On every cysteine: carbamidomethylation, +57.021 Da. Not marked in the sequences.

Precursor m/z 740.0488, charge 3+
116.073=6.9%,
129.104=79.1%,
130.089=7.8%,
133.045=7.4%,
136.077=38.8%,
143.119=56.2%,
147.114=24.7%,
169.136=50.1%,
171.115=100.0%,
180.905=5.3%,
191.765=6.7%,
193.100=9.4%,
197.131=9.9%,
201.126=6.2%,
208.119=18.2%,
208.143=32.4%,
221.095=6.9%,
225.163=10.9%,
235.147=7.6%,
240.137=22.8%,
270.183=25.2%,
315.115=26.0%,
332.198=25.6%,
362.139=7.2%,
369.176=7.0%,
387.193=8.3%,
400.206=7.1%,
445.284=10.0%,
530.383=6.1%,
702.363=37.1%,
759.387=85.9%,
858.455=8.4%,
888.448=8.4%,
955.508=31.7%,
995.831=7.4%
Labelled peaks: -
Likeliest peptide: no confident match
Measured neutral mass: 2217.125 Da

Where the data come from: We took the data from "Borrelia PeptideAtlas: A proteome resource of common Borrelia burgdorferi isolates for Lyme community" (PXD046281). Organism: Borreliella burgdorferi. Conditions of this sample: strain: B31; time: stationary phase; method: Q Exactive.